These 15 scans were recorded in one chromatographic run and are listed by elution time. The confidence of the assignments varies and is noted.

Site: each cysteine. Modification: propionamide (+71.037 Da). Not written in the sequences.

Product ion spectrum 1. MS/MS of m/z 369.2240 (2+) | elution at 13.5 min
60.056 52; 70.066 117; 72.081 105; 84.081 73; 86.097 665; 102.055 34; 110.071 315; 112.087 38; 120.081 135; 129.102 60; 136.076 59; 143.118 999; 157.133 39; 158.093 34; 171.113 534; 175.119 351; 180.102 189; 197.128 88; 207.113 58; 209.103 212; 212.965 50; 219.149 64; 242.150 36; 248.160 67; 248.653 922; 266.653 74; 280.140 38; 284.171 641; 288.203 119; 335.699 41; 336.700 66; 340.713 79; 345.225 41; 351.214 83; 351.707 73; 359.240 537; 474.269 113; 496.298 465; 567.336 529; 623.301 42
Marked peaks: 86.097 imm(L/I) | 110.071 imm(H) | 112.087 imm(R-NH3) | 143.118 a2 | 158.093 y1-NH3 | 171.113 b2 | 175.119 y1 | 209.103 internal AH | 242.150 b3 | 248.653 y4^2 | 280.140 internal AHA | 284.171 y5^2 | 288.203 y2 | 340.713 y6^2 | 359.240 y3 | 496.298 y4 | 567.336 y5
Shortlist:
1. GLAHAIR [0.90]
Matched intensity: 79%

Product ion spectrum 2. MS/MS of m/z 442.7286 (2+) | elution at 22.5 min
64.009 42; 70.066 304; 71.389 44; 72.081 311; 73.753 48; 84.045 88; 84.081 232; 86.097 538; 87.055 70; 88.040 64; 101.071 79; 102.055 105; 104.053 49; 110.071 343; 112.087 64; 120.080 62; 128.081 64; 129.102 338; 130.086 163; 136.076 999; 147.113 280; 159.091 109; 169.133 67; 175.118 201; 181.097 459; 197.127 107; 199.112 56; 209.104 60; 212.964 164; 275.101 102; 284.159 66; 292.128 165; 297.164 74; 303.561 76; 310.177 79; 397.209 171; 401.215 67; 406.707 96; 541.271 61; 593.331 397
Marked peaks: 70.066 imm(P) | 72.081 imm(V) | 84.045 imm(Q-NH3) | 84.081 imm(K-NH3) | 101.071 imm(Q) | 129.102 y1-H2O | 130.086 y1-NH3 | 136.076 imm(Y) | 147.113 y1 | 169.133 internal PV-CO | 197.127 internal PV | 275.101 b2-NH3 | 284.159 internal PVS | 292.128 b2 | 310.177 y2 | 397.209 y3 | 593.331 y5
Shortlist:
1. YQPVSYK [0.70]
2. something unlisted [0.30]

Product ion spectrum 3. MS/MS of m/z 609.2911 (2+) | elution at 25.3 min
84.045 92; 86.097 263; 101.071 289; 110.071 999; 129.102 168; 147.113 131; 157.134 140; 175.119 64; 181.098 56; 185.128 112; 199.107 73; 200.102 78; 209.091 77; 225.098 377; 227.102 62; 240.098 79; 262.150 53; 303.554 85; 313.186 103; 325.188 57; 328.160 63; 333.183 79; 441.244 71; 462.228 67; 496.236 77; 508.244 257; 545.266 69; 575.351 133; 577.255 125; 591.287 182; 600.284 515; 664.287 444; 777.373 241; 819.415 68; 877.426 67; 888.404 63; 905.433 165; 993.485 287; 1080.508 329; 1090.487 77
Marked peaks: 84.045 imm(E-H2O) | 86.097 imm(L/I) | 110.071 imm(H) | 175.119 y1 | 225.098 b2 | 262.150 y2 | 575.351 y5 | 600.284 p-H2O^2 | 819.415 y7 | 993.485 y9 | 1080.508 y10
Shortlist:
1. HSSSEDSILSR [0.90]
Matched intensity: 47%; Organism: Bos taurus
Probably co-isolated: LAQQISDEASR/2 at m/z 609.31, with 185.128 b2 | 313.186 b3 | 441.244 b4 | 462.228 y4 | 577.255 y5 | 664.287 y6 | 777.373 y7 | 905.433 y8

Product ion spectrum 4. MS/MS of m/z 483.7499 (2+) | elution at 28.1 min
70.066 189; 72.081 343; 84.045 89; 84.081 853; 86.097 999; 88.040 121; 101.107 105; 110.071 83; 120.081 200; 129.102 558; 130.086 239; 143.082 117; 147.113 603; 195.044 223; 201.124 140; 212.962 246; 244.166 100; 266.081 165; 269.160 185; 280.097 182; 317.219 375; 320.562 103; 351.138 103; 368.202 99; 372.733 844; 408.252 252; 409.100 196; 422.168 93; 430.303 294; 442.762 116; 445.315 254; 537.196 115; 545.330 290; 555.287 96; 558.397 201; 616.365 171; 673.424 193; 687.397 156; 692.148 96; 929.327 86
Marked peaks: 84.081 imm(K-NH3) | 86.097 imm(L/I) | 101.107 imm(K) | 129.102 y1-H2O | 130.086 y1-NH3 | 147.113 y1 | 317.219 y3 | 430.303 y4 | 537.196 b6
Shortlist:
1. SSGMSSLLGK [0.70]
2. something unlisted [0.30]

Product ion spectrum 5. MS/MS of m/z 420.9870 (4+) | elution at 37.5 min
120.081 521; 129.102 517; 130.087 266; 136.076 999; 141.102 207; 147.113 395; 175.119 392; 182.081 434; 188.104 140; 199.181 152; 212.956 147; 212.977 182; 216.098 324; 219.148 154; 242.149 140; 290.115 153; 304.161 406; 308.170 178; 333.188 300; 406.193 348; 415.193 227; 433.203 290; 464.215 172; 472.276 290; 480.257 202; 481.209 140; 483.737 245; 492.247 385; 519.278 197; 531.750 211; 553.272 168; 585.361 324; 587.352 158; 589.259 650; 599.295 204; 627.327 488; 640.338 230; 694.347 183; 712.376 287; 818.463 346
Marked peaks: -
Shortlist: no reliable match

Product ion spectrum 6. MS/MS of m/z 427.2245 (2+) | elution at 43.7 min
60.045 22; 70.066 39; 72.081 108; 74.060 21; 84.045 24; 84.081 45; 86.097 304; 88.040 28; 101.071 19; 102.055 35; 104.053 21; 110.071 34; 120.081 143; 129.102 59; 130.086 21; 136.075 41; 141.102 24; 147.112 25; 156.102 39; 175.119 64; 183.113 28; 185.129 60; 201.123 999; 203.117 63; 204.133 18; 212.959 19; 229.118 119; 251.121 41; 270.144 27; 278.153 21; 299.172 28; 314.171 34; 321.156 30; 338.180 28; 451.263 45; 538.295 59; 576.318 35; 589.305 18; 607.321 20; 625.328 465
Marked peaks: 60.045 imm(S) | 86.097 imm(L/I) | 88.040 a1 | 136.075 imm(Y) | 175.119 y1 | 201.123 a2 | 229.118 b2 | 321.156 y2-NH3 | 338.180 y2 | 451.263 y3 | 538.295 y4 | 607.321 y5-H2O | 625.328 y5
Shortlist:
1. DISSLYR [0.85]
2. something unlisted [0.15]
Matched intensity: 68%; Organism: Bos taurus

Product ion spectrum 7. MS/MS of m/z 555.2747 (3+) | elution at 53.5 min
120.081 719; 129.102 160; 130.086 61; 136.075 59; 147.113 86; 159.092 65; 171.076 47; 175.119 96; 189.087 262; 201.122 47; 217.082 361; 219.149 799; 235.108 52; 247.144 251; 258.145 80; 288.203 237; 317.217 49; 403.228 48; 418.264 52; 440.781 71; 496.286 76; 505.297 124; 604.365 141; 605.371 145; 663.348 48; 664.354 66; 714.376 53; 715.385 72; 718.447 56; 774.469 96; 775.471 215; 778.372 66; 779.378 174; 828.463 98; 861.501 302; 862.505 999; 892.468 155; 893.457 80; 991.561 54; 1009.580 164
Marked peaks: -
Shortlist: no reliable match

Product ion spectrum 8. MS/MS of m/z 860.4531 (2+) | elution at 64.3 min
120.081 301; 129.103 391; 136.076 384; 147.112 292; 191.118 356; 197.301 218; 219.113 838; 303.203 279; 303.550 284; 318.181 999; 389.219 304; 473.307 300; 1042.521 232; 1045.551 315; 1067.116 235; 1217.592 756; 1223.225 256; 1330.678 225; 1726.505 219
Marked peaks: -
Shortlist: not identified

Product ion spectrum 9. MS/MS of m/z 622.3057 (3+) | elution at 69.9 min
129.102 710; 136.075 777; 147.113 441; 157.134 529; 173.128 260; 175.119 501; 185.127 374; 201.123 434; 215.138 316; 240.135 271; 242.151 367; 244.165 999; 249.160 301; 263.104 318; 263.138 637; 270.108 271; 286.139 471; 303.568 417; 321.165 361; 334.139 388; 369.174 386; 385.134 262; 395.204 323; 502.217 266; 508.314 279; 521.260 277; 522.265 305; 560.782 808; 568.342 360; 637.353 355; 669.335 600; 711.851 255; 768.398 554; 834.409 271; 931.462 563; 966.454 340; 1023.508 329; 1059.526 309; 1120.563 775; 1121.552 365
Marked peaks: -
Shortlist: unknown

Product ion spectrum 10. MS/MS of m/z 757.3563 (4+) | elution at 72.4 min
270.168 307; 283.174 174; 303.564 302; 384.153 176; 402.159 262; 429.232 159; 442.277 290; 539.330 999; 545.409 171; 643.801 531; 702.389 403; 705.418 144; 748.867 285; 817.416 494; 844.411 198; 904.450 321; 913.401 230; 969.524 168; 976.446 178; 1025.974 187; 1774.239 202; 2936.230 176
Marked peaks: -
Shortlist: none found
Seems to contain ions of: SGDAAIVDM(+15.99)VPGKPMCVESFSDYPPLGR/4 at m/z 757.11, with 402.159 b5 | 442.277 y4 | 539.330 y5 | 702.389 y6 | 817.416 y7 | 904.450 y8

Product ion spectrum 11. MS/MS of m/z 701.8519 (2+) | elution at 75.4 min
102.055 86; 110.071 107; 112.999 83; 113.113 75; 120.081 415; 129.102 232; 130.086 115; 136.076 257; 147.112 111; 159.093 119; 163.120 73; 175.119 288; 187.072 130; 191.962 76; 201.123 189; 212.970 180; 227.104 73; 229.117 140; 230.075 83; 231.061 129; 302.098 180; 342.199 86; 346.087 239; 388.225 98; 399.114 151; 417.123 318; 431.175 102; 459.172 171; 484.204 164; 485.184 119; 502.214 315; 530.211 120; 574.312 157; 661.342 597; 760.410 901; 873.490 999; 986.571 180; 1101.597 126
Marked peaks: -
Shortlist: no reliable match

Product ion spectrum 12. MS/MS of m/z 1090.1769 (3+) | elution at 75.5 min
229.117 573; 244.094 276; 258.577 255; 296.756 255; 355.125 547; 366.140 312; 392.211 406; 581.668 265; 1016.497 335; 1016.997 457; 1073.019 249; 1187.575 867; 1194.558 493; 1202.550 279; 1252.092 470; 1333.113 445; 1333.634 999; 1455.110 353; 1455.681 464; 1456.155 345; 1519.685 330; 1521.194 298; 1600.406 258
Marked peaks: -
Shortlist: unknown

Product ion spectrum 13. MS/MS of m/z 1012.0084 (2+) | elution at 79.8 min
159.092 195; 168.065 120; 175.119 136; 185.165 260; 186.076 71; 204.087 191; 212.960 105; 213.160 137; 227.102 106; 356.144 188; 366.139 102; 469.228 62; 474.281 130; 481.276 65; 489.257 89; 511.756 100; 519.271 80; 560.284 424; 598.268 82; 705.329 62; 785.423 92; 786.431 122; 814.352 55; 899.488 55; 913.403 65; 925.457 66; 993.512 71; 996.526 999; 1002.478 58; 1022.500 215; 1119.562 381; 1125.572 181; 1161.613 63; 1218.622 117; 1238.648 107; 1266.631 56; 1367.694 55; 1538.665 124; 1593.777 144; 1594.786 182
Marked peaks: 159.092 imm(W) | 175.119 y1 | 185.165 a2 | 213.160 b2 | 227.102 internal PE | 356.144 internal PEE | 469.228 internal PEEL | 474.281 y3 | 598.268 internal PEELE | 899.488 y7 | 996.526 y8 | 1125.572 y9 | 1238.648 y10 | 1367.694 y11 | 1593.777 y13 | 1594.786 y13 iso1
Shortlist:
1. VITDPEELEPPNVDWLR with an M+1 precursor [0.90]
Matched intensity: 51%

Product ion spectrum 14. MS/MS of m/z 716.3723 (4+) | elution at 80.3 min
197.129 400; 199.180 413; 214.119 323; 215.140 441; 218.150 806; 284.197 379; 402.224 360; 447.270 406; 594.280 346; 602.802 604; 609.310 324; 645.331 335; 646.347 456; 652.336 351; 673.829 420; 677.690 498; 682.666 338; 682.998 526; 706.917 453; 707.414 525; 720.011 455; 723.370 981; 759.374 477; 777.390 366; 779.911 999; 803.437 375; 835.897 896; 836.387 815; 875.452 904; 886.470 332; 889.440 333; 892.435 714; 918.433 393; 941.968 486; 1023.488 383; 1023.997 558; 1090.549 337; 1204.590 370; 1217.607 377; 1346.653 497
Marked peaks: -
Shortlist: no reliable match

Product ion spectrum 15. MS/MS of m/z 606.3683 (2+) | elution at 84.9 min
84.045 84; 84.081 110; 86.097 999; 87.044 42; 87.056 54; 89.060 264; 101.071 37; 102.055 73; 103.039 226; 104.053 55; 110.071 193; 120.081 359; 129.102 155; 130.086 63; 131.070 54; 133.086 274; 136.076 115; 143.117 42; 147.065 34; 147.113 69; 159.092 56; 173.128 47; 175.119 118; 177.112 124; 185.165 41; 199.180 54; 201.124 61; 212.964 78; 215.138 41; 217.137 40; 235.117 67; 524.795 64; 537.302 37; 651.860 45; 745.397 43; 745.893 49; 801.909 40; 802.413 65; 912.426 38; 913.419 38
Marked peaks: -
Shortlist: unknown

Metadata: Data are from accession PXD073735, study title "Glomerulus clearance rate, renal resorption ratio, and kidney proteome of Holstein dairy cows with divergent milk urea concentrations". Derived from Bos taurus. Experimental condition: strain: German Holstein; material: kidney cortex and medulla; medium: total mixed ration, 15% crude protein. The protein sample was treated with trypsin for digestion. Analysis was carried out on Q Exactive HF.